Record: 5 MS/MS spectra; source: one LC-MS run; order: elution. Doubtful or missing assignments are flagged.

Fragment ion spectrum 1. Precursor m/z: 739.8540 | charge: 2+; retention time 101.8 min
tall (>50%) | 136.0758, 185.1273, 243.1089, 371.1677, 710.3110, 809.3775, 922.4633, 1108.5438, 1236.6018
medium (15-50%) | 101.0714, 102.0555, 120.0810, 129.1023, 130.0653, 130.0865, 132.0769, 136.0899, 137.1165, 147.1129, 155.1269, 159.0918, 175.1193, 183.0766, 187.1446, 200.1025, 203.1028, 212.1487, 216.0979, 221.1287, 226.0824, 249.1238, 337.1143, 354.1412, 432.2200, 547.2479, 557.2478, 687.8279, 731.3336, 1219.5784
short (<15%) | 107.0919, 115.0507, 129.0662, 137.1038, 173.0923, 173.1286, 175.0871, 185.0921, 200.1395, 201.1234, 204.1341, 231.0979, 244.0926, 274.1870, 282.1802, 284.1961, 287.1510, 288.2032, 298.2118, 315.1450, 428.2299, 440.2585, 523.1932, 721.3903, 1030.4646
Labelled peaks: 175.1193: y1+ | 432.2200: y3+ | 547.2479: y4+ | 710.3110: y5+ | 809.3775: y6+ | 922.4633: y7+ | 1108.5438: y8+ | 1236.6018: y9+ | 243.1089: b2+ | 371.1677: b3+ | 557.2478: b4+ | 1219.5784: y9-NH3+ | 226.0824: b2-NH3+ | 354.1412: b3-NH3+ | 1030.4646: b8-NH3+ | 216.0979: internal-DQ-CO | 244.0926: internal-DQ | 287.1510: internal-QW-CO | 315.1450: internal-QW | 428.2299: internal-QWL | 101.0714: imm. Q | 136.0758: imm. Y | 159.0918: imm. W
Ranked matches:
#1 NQQWLVYDQQ[Deamidated]R	55%
#2 NQQWLVYDQ[Deamidated]QR	45%

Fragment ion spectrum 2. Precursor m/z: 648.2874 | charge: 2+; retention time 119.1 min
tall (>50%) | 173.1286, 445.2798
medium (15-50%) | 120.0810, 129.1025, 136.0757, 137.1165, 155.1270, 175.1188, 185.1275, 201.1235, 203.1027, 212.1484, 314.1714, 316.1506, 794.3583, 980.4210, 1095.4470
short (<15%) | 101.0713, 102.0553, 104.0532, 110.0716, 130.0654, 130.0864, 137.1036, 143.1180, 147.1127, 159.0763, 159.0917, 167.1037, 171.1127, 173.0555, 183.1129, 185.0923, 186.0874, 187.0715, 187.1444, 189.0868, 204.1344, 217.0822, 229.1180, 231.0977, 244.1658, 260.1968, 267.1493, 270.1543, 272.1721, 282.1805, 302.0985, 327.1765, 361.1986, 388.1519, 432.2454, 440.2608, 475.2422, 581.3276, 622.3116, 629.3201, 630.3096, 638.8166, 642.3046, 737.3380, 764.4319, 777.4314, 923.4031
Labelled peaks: 175.1188: y1+ | 361.1986: y2+ | 475.2422: y3+ | 622.3116: y4+ | 737.3380: y5+ | 794.3583: y6+ | 923.4031: y7+ | 980.4210: y8+ | 1095.4470: y9+ | 201.1235: b2+ | 316.1506: b3+ | 183.1129: b2-H2O+ | 173.1286: a2+ | 159.0763: internal-GE-CO | 173.0555: internal-DG | 187.0715: internal-GE | 229.1180: internal-LD | 302.0985: internal-DGE | 102.0553: imm. E | 120.0810: imm. F | 159.0917: imm. W
Ranked matches:
#1 SLDGEGN[Deamidated]FNWR	99%
Bond coverage: 9 of 10

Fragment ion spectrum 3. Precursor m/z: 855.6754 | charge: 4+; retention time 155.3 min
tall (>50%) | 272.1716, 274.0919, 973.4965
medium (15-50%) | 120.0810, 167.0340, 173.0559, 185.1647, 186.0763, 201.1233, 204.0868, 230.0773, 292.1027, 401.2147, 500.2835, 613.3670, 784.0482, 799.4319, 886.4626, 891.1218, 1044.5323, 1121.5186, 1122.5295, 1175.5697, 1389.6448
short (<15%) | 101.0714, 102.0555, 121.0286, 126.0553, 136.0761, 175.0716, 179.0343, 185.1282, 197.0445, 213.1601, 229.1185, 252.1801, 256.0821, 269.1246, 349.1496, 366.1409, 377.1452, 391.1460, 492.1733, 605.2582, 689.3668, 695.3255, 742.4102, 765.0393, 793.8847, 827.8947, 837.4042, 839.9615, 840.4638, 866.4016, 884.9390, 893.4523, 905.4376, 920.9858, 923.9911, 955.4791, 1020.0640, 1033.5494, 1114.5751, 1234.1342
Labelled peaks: 272.1716: y2+ | 401.2147: y3+ | 500.2835: y4+ | 613.3670: y5+ | 742.4102: y6+ | 799.4319: y7+ | 886.4626: y8+ | 973.4965: y9+ | 1044.5323: y10+ | 175.0716: b2+ | 391.1460: b4+ | 866.4016: b9+ | 1121.5186: b12+ | 1389.6448: b15+ | 695.3255: b15++ | 955.4791: y9-H2O+ | 827.8947: b18-H2O++ | 1122.5295: b24-H2O++ | 269.1246: internal-PGN | 102.0555: imm. E
Ranked matches:
#1 SSSEPAVHAPGTPGNPVSLSTNSSLASSGELVEPR as its M+1 isotope	90%
Bond coverage: 14 of 34

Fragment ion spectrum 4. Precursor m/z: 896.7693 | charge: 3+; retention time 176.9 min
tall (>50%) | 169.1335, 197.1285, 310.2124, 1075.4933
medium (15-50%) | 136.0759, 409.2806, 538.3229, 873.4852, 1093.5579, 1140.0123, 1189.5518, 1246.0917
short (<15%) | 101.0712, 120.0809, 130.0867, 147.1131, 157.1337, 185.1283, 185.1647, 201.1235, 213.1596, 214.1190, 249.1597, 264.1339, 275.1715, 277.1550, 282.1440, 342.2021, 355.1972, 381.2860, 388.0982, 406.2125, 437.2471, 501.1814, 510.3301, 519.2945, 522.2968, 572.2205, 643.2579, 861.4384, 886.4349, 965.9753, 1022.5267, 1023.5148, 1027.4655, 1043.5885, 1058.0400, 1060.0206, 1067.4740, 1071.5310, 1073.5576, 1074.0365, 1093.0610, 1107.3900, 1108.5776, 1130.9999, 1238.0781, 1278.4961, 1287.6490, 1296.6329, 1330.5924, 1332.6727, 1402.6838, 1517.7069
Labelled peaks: 147.1131: y1+ | 275.1715: y2+ | 406.2125: y3+ | 519.2945: y4+ | 873.4852: y7+ | 437.2471: y7++ | 1043.5885: y9+ | 522.2968: y9++ | 1287.6490: y11+ | 1402.6838: y12+ | 1517.7069: y13+ | 1075.4933: y18++ | 1140.0123: y19++ | 1189.5518: y20++ | 1246.0917: y21++ | 197.1285: b2+ | 310.2124: b3+ | 409.2806: b4+ | 538.3229: b5+ | 1023.5148: b9+ | 130.0867: y1-NH3+ | 1130.9999: y19-H2O++ | 169.1335: a2+ | 381.2860: a4+ | 510.3301: a5+ | 185.1647: internal-VI-CO | 213.1596: internal-VI | 342.2021: internal-IVE | 355.1972: internal-PEK | 101.0712: imm. Q | 120.0809: imm. F
Ranked matches:
#1 PVIVEPMEQFDDEDGLPEKLMQK as its M+1 isotope	90%
Bond coverage: 14 of 22

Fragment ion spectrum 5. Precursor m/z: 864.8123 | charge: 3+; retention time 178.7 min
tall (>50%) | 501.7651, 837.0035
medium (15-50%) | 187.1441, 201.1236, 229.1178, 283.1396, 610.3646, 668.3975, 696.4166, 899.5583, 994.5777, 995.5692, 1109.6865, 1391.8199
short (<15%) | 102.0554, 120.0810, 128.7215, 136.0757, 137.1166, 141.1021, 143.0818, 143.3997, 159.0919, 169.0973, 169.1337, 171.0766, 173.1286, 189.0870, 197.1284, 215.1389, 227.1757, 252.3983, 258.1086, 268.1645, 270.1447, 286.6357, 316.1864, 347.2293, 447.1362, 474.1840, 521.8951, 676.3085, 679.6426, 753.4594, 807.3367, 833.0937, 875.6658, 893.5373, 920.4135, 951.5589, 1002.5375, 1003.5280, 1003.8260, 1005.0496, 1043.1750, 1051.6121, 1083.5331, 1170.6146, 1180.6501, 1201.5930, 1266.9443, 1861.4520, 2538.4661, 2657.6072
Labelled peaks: 347.2293: y3+ | 899.5583: y8+ | 1109.6865: y10+ | 1391.8199: y13+ | 696.4166: y13++ | 837.0035: y16++ | 893.5373: y17++ | 994.5777: y19++ | 189.0870: b2+ | 807.3367: b8+ | 920.4135: b9+ | 1201.5930: b12+ | 171.0766: b2-H2O+ | 258.1086: b3-H2O+ | 474.1840: b5-H2O+ | 283.1396: internal-PAN
Ranked matches:
#1 TSSTDLSDIPALPANPIPVIKN[Deamidated]SIK	90%
Bond coverage: 8 of 24

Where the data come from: Derived from Homo sapiens. Sample details: material: cells; strain: 143B.TK- and its rho0 derivative (mixed); method: SILAC labelling, Q Exactive; silac mix: rho0 cells versus parental 143B.TK- cells. Protein cleavage by trypsin. MS2 fragmentation method: HCD.